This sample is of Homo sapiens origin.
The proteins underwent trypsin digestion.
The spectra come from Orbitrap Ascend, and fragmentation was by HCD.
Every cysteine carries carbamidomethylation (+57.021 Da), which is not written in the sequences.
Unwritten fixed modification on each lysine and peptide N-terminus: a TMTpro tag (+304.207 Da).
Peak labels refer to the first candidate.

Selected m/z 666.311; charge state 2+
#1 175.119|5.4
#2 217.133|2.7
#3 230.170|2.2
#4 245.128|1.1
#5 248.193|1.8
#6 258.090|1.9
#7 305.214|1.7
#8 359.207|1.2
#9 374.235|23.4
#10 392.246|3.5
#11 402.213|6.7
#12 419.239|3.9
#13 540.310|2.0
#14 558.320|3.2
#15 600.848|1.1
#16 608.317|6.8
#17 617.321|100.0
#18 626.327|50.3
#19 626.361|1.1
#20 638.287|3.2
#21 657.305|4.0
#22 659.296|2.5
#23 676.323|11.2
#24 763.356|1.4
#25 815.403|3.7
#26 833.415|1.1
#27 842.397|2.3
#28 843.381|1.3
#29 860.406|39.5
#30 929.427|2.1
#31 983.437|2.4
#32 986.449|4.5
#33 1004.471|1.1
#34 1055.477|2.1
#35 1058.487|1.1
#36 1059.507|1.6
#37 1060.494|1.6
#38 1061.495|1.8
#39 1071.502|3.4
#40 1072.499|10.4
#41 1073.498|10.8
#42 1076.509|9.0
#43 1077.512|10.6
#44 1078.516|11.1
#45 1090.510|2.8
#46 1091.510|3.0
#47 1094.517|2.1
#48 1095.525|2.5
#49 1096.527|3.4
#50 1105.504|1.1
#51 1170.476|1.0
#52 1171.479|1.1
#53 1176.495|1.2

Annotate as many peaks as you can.
175.119 -> y1 +R, 419.239 -> y3 +PF, 676.323 -> y5 +PC, 763.356 -> y6 +S, 860.406 -> y7 +P, 402.213 -> y3-NH3, 659.296 -> y5-NH3, 842.397 -> y7-H2O, 843.381 -> y7-NH3, 558.320 -> b3-H3PO4, 638.287 -> b3-H2O, 815.403 -> b5-H3PO4, 617.321 -> parent-H3PO4^2+, 657.305 -> parent-H2O^2+, 217.133 -> int. PF-CO, 245.128 -> int. PF, 258.090 -> int. PC, 305.214 -> tag ion

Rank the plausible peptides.
#1 S[Phospho]PSPCPFR, 0.99

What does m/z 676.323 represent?
What appears at m/z 676.323 is y5, namely the last 5 residues (PCPFR), charge 1+.

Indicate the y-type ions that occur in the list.
y1, y3, y5, y6 and y7.

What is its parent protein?
Inositol-trisphosphate 3-kinase B (ITPKB, P27987), residues 174 to 181.